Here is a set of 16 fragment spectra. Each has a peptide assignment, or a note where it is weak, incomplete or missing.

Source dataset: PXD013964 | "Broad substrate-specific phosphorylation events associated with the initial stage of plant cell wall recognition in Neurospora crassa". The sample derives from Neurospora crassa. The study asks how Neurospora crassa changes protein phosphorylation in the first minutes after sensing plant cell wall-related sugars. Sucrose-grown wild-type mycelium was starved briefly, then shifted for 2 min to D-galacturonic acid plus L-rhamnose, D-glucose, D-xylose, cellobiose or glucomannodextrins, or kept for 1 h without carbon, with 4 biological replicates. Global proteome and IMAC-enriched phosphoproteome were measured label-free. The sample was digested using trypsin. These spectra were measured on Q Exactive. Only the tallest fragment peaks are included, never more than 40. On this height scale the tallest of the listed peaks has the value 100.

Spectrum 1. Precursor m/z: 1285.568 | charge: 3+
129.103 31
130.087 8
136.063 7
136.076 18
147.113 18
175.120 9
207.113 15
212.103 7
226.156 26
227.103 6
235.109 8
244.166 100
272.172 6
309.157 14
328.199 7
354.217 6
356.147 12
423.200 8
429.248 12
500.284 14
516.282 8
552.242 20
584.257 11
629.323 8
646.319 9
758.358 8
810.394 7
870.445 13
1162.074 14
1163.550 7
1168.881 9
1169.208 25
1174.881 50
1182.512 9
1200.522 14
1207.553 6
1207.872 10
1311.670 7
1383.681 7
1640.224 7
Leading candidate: YAPPNNEGGSTGSTTPEELDNTAAAAS[Phospho]GRLSEEAGQPK
Certainty: toss-up, 50%
Also possible: YAPPNNEGGSTGSTTPEELDNTAAAASGRLS[Phospho]EEAGQPK (long shot, 25%); YAPPNNEGGSTGSTTPEELDNT[Phospho]AAAASGRLSEEAGQPK (long shot, 10%)
Protein match: Phosphoinositide phospholipase C (plc-1, Q7SBR2)
Matched peaks (first sequence): {"129.103": "y1-18", "130.087": "y1-17", "136.076": "imm Y", "147.113": "y1", "207.113": "a2", "212.103": "internal PN", "226.156": "y2-18", "227.103": "internal PE", "235.109": "b2", "244.166": "y2", "309.157": "internal PPN", "354.217": "y3-18", "356.147": "internal PEE", "423.200": "y8(2+)", "429.248": "y4", "500.284": "y5", "552.242": "internal PPNNE", "584.257": "internal PEELD", "629.323": "y6", "758.358": "y7", "870.445": "y18-98(2+)", "1162.074": "y23-98(2+)", "1311.670": "y13-98"}

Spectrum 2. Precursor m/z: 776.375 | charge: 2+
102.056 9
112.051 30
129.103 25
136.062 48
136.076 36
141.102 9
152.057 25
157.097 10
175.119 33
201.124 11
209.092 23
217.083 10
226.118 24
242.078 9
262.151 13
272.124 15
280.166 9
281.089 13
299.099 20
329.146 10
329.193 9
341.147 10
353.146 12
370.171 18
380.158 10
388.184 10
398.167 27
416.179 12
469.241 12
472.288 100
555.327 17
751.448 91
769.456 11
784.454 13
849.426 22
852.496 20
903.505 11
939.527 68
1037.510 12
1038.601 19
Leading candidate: VGDGSVSTPVT[Phospho]PISR
Certainty: near certain, 99%
PTMs: phosphorylation on T11
Theoretical neutral mass: 1550.7342 Da
Share of listed intensity explained: 60%
Bonds covered: 9 of 14
Protein match: DIL and Ankyrin domain-containing protein (NCU01817, Q1K534)
Matched peaks: {"129.103": "a2", "157.097": "b2", "175.119": "y1", "201.124": "internal IS", "262.151": "y2", "272.124": "b3", "281.089": "internal VT[Phospho]", "329.146": "b4", "388.184": "a5", "398.167": "b5-18", "416.179": "b5", "472.288": "y4", "555.327": "y5-98", "751.448": "y7-98", "849.426": "y7", "852.496": "y8-98", "939.527": "y9-98", "1037.510": "y9", "1038.601": "y10-98"}

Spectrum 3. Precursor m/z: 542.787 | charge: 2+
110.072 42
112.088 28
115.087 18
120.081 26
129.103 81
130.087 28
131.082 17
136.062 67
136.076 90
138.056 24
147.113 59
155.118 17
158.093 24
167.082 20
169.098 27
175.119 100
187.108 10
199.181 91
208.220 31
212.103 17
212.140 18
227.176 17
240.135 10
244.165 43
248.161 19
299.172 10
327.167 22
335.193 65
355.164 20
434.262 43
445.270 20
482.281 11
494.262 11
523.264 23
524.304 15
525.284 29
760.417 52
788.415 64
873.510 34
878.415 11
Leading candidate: ILS[Phospho]GTVVSTK
Certainty: very likely, 90%
Also possible: ILSGT[Phospho]VVSTK (long shot, 10%)
PTMs: phosphorylation on S3
Theoretical neutral mass: 1083.5577 Da
Share of listed intensity explained: 36%
Bonds covered: 5 of 9
Protein match: 40S ribosomal protein S11 (NCU03102, Q7SFZ2)
Matched peaks (first sequence): {"129.103": "y1-18", "130.087": "y1-17", "147.113": "y1", "199.181": "a2", "227.176": "b2", "248.161": "y2", "335.193": "y3", "434.262": "y4", "760.417": "y8-98", "873.510": "y9-98"}

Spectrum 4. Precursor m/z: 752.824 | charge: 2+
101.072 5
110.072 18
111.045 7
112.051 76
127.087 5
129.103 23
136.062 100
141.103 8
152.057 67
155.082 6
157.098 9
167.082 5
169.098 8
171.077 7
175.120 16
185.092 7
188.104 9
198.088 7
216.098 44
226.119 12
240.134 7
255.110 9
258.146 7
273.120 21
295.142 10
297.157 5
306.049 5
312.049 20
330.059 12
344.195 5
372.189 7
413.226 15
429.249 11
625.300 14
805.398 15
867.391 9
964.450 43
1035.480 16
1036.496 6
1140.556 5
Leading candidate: NTGVAPSSASQYS[Phospho]R
Certainty: long shot, 35%
Also possible: NTGVAPSSAS[Phospho]QYSR (long shot, 25%); NTGVAPS[Phospho]SASQYSR (long shot, 15%); NTGVAPSS[Phospho]ASQYSR (long shot, 15%)
Protein match: M protein, serotype 2.1 (NCU08962, Q7S7F2)
Matched peaks (first sequence): {"101.072": "imm Q", "175.120": "y1", "188.104": "a2", "198.088": "b2-18", "216.098": "b2", "240.134": "internal TGV-18", "255.110": "b3-18", "258.146": "internal TGV", "273.120": "b3", "344.195": "a4", "372.189": "b4", "867.391": "y8-98", "964.450": "y9-98", "1035.480": "y10-98"}

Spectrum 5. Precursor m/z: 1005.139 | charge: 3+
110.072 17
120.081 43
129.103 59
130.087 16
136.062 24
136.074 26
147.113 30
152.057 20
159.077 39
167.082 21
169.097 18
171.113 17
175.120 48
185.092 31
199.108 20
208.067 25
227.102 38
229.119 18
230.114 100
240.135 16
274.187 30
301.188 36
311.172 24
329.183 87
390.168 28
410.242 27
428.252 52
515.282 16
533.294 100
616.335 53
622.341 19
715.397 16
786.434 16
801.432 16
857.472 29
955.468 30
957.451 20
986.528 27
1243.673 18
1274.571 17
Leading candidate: SAAVVVEAPEYLDEDNNLEAAVT[Phospho]PSTTK
Certainty: very likely, 90%
PTMs: phosphorylation on T23
Theoretical neutral mass: 3012.3853 Da
Share of listed intensity explained: 71%
Bonds covered: 6 of 27
Protein match: IEC3 subunit of the Ino80 complex, chromatin re-modelling-domain-containing protein (NCU03858, Q7RW76)
Matched peaks: {"129.103": "y1-18", "130.087": "y1-17", "136.074": "imm Y", "147.113": "y1", "159.077": "b2", "167.082": "internal PS-18", "169.097": "internal AP", "171.113": "internal AV", "185.092": "internal PS", "199.108": "internal PE-28", "227.102": "internal PE", "229.119": "internal VE", "230.114": "b3", "301.188": "a4", "311.172": "b4-18", "329.183": "b4", "390.168": "internal PEY", "410.242": "b5-18", "428.252": "b5", "515.282": "y5-18", "533.294": "y5", "616.335": "y6-98", "715.397": "y7-98", "786.434": "y8-98", "857.472": "y9-98"}

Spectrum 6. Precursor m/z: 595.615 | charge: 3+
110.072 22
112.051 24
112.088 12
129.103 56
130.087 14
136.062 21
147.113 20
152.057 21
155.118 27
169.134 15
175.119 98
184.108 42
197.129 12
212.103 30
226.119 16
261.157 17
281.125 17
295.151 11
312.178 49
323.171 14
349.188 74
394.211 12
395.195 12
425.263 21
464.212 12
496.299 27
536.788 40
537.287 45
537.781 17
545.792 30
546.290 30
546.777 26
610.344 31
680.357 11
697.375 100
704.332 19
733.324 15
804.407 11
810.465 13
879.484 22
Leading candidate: RASTATALS[Phospho]AAGTAGNER
Certainty: long shot, 25%
Also possible: RASTAT[Phospho]ALSAAGTAGNER (long shot, 15%); RAS[Phospho]TATALSAAGTAGNER (long shot, 10%); RAST[Phospho]ATALSAAGTAGNER (long shot, 5%)
Matched peaks (first sequence): {"112.088": "imm R-17", "175.119": "y1", "704.332": "y7"}

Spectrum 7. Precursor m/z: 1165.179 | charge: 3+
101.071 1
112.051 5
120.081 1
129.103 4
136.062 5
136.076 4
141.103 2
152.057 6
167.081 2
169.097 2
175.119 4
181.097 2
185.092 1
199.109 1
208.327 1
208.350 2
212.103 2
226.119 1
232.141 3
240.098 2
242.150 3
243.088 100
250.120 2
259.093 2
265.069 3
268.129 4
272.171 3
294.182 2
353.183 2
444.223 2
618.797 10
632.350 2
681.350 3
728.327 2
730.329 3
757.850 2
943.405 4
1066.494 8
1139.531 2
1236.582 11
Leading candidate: SMPST[Phospho]PATTPPGSTIQSMQNYPPVSQSYESSR
Certainty: long shot, 15%
Also possible: SMPSTPATT[Phospho]PPGSTIQSMQNYPPVSQSYESSR (long shot, 15%); S[Phospho]MPSTPATTPPGSTIQSMQNYPPVSQSYESSR (long shot, 5%); SMPS[Phospho]TPATTPPGSTIQSMQNYPPVSQSYESSR (long shot, 5%)
Matched peaks (first sequence): {"101.071": "imm Q", "136.076": "imm Y", "175.119": "y1", "618.797": "y11(2+)", "728.327": "y6", "943.405": "y8", "1139.531": "y10", "1236.582": "y11"}

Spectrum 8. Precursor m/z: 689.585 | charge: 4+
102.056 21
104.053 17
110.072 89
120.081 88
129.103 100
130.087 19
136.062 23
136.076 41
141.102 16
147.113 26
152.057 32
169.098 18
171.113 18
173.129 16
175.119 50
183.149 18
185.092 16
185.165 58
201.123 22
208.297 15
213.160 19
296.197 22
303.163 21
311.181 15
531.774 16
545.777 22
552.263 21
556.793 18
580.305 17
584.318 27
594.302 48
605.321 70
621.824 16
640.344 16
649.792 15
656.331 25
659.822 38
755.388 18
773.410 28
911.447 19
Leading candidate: LVPPSTAQRPSQHMPTSS[Phospho]PAPFWR
Certainty: long shot, 35%
Also possible: LVPPSTAQRPSQHMPTS[Phospho]SPAPFWR (long shot, 10%); LVPPSTAQRPSQHMPT[Phospho]SSPAPFWR (long shot, 5%)
Matched peaks (first sequence): {"104.053": "imm M", "110.072": "imm H", "120.081": "imm F", "175.119": "y1", "185.165": "a2", "213.160": "b2", "303.163": "y4(2+)", "605.321": "y4", "773.410": "y6"}

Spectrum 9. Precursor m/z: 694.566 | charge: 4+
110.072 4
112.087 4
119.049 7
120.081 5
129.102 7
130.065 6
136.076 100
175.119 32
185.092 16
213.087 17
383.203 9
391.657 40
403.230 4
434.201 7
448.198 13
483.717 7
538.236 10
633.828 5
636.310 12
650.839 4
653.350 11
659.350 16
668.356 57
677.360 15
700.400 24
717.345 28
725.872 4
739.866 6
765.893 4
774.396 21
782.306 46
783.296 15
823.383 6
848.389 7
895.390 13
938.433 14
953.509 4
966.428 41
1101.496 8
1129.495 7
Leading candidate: RHEDEDLAYPDPERPSS[Phospho]PSLLDR isolated at M+1
Certainty: very likely, 90%
PTMs: phosphorylation on S17
Theoretical neutral mass: 2773.2345 Da
Share of listed intensity explained: 82%
Bonds covered: 10 of 22
Matched peaks: {"110.072": "imm H", "112.087": "imm R-17", "136.076": "imm Y", "175.119": "y1", "185.092": "internal PS", "213.087": "internal PD", "383.203": "internal PER", "391.657": "b6(2+)", "403.230": "y3", "434.201": "y7(2+)", "448.198": "b7(2+)", "483.717": "b8(2+)", "538.236": "b4", "668.356": "y12-98(2+)", "700.400": "y6", "717.345": "y12(2+)", "725.872": "y13-98(2+)", "774.396": "y14-98(2+)", "782.306": "b6", "823.383": "y14(2+)", "895.390": "b7", "938.433": "a8", "953.509": "y9-98", "966.428": "b8", "1101.496": "a9", "1129.495": "b9"}

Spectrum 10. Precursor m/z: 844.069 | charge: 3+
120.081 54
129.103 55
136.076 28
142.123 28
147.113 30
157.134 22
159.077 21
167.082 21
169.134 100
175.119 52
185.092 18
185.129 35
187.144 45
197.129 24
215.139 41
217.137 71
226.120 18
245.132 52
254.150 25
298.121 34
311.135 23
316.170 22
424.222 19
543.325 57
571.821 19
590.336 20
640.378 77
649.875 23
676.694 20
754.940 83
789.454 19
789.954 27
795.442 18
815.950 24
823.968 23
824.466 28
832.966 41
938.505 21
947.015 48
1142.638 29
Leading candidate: LTGTS[Phospho]PMSS[Phospho]PIRPGYGKPSPLAR
Certainty: likely, 75%
Also possible: LTGT[Phospho]SPMSS[Phospho]PIRPGYGKPSPLAR (long shot, 10%)
Protein match: Glucan synthesis regulatory protein (cot-2, P38678)
Matched peaks (first sequence): {"136.076": "imm Y", "157.134": "internal LA-28", "159.077": "internal TG", "167.082": "internal PS-18", "175.119": "y1", "185.092": "internal PS", "185.129": "internal LA", "187.144": "a2", "197.129": "b2-18", "215.139": "b2", "254.150": "b3-18", "543.325": "y5", "571.821": "y11(2+)", "640.378": "y6", "649.875": "y12(2+)", "754.940": "y14(2+)", "789.454": "y15-98(2+)", "789.954": "y15-98(2+) M+1", "832.966": "y16-98(2+)", "947.015": "y18-98(2+)", "1142.638": "y11"}

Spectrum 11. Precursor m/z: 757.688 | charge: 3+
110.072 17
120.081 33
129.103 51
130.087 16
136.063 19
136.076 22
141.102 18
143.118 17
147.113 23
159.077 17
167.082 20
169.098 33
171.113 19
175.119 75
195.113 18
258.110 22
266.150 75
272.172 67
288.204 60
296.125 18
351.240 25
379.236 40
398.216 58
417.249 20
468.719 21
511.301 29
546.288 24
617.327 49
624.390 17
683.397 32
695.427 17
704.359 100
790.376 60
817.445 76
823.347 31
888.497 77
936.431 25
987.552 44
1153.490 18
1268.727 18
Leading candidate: RVNS[Phospho]ATNIVDAADAAILGS[Phospho]PR
Certainty: toss-up, 45%
Also possible: RVNSAT[Phospho]NIVDAADAAILGS[Phospho]PR (toss-up, 45%)
Protein match: Ubiquitin-like protease family profile domain-containing protein (NCU01366, V5IP91)
Matched peaks (first sequence): {"120.081": "b2-17(2+)", "175.119": "y1", "258.110": "internal DAA", "272.172": "y2", "398.216": "y4-98", "468.719": "b8(2+)", "511.301": "y5-98", "695.427": "y7-98", "823.347": "b7", "936.431": "b8"}

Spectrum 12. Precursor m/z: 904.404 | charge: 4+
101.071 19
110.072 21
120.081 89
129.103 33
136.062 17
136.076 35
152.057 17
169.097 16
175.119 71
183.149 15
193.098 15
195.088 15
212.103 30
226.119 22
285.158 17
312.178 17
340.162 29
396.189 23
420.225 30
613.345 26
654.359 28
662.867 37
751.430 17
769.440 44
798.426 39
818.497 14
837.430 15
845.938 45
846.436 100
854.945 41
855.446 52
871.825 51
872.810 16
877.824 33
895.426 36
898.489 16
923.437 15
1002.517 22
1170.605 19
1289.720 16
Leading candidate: GGLGYQPNQYGM[Oxidation]S[Phospho]PQAPHGYASSPAGFGQSTLHR
Certainty: long shot, 25%
Also possible: GGLGYQPNQYGM[Oxidation]SPQAPHGY[Phospho]ASSPAGFGQSTLHR (long shot, 10%); GGLGYQPNQYGM[Oxidation]SPQAPHGYASS[Phospho]PAGFGQSTLHR (long shot, 10%); GGLGYQPNQY[Phospho]GM[Oxidation]SPQAPHGYASSPAGFGQSTLHR (long shot, 5%)
Matched peaks (first sequence): {"101.071": "imm Q", "110.072": "imm H", "120.081": "imm F", "136.076": "imm Y", "175.119": "y1", "226.119": "internal PAG", "285.158": "b4", "312.178": "y2", "340.162": "internal QPN", "613.345": "y5", "798.426": "y7", "1002.517": "y9", "1170.605": "y11"}

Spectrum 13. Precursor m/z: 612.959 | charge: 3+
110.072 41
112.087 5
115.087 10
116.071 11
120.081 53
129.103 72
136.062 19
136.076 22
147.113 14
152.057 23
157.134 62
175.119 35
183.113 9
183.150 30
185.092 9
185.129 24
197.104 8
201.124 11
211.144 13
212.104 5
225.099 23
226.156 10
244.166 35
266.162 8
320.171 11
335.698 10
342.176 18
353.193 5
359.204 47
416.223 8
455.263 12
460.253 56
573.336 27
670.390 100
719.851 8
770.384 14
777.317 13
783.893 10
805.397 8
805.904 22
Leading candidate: ALSHKSS[Phospho]FNDPLTPSR
Certainty: long shot, 35%
Also possible: ALSHKS[Phospho]SFNDPLTPSR (long shot, 30%); ALS[Phospho]HKSSFNDPLTPSR (long shot, 25%)
Protein match: Uncharacterized protein (NCU01277, Q7S7B5)
Matched peaks (first sequence): {"110.072": "imm H", "112.087": "imm R-17", "120.081": "imm F", "157.134": "a2", "175.119": "y1", "183.113": "internal LS-18", "183.150": "internal PL-28", "185.092": "internal PS", "185.129": "b2", "197.104": "internal SH-28", "201.124": "internal LS", "211.144": "internal PL", "225.099": "internal SH", "244.166": "a3", "266.162": "internal HK", "335.698": "y6(2+)", "342.176": "y3-17", "353.193": "internal SHK", "359.204": "y3", "460.253": "y4", "573.336": "y5", "670.390": "y6"}

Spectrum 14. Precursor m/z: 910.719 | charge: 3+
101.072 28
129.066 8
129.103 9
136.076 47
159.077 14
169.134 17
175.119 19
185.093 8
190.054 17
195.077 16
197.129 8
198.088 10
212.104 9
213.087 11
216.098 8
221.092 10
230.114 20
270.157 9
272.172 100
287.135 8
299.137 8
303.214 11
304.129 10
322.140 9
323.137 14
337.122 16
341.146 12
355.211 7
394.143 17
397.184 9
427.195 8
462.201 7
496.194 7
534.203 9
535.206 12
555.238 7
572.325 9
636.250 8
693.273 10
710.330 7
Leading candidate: ETQPVTQYADVS[Phospho]EGEEEGEGPDRK
Certainty: long shot, 25%
Also possible: ET[Phospho]QPVTQYADVSEGEEEGEGPDRK (long shot, 10%); ETQPVTQY[Phospho]ADVSEGEEEGEGPDRK (long shot, 10%); ETQPVT[Phospho]QYADVSEGEEEGEGPDRK (long shot, 10%)
Matched peaks (first sequence): {"101.072": "imm Q", "129.103": "y1-18", "136.076": "imm Y", "213.087": "b2-18", "303.214": "y2", "341.146": "b3-18", "572.325": "y5"}

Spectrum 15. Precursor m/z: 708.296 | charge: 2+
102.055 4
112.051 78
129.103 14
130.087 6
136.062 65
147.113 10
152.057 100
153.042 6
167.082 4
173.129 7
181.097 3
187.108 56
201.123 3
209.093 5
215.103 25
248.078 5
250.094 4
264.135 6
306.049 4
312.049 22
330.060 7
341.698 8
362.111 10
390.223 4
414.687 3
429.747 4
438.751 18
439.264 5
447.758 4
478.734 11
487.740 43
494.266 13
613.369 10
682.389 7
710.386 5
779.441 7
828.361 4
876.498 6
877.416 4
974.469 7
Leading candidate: DVEPPS[Phospho]PTAS[Phospho]KK
Certainty: toss-up, 45%
Also possible: DVEPPS[Phospho]PT[Phospho]ASKK (toss-up, 40%)
Protein match: Uncharacterized protein (NCU01283, V5IMD1)
Matched peaks (first sequence): {"102.055": "imm E", "129.103": "y1-18", "130.087": "y1-17", "147.113": "y1", "187.108": "a2", "215.103": "b2", "362.111": "internal PPS[Phospho]", "487.740": "y9-98(2+)", "613.369": "y6-98", "877.416": "y8-98", "974.469": "y9-98"}

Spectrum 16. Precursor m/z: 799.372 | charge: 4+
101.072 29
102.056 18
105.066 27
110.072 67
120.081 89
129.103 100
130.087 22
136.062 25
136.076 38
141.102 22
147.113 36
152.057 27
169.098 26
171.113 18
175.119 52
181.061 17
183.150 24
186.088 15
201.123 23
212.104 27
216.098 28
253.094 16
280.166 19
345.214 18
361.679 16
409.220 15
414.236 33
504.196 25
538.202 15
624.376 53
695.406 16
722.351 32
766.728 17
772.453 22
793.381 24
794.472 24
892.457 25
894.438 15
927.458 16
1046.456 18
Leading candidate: DHHNPM[Oxidation]EDTAPIKFDDPNLVVAPLS[Phospho]PTK
Certainty: very likely, 90%
PTMs: oxidation on M6 and phosphorylation on S25
Theoretical neutral mass: 3193.4791 Da
Share of listed intensity explained: 63%
Bonds covered: 7 of 27
Protein match: Extragenic suppressor of kinetochore protein 1 (NCU15835, V5IMC7)
Matched peaks: {"102.056": "imm E", "110.072": "imm H", "120.081": "imm F", "129.103": "y1-18", "130.087": "y1-17", "141.102": "internal AP-28", "147.113": "y1", "169.098": "internal AP", "171.113": "internal VA", "212.104": "internal NP", "253.094": "b2", "345.214": "y3", "361.679": "y6(2+)", "414.236": "y4-98", "504.196": "b4", "538.202": "b9-18(2+)", "624.376": "y6-98", "695.406": "y7-98", "722.351": "y6", "793.381": "y7", "794.472": "y8-98", "892.457": "y8"}